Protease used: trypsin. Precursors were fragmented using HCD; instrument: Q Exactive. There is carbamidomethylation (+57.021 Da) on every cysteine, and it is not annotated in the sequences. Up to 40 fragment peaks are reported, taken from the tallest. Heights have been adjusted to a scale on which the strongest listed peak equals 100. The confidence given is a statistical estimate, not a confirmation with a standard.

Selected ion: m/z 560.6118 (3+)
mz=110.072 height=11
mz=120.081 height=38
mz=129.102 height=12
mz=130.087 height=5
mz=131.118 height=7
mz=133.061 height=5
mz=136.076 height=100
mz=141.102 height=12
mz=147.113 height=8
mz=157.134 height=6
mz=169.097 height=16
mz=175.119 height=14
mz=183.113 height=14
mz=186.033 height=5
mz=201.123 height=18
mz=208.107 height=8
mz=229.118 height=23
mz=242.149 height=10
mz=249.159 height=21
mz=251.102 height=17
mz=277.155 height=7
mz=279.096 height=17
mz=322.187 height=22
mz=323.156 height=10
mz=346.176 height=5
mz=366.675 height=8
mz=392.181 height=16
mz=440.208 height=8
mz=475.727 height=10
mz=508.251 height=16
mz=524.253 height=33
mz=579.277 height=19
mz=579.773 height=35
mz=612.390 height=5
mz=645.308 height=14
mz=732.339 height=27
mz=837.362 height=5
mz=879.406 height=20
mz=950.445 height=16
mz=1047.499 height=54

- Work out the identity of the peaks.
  [(110.07, "immonium H"), (120.08, "immonium F"), (136.08, "immonium Y"), (141.10, "int. PA-CO"), (169.10, "int. PA"), (175.12, "y1"), (201.12, "a2"), (229.12, "b2"), (242.15, "int. LQ"), (249.16, "int. YL-CO"), (251.10, "int. DY-CO"), (277.16, "int. YL"), (279.10, "int. DY"), (322.19, "y2"), (323.16, "y5²⁺"), (366.68, "y6²⁺"), (392.18, "b3"), (440.21, "y7²⁺"), (475.73, "y8²⁺"), (508.25, "y4"), (524.25, "y9²⁺"), (579.28, "y10-H2O²⁺"), (579.77, "y10-NH3²⁺"), (645.31, "y5"), (732.34, "y6"), (879.41, "y7"), (950.45, "y8"), (1047.50, "y9")]

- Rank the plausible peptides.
  LDYLQPAFSHGEFR (99%)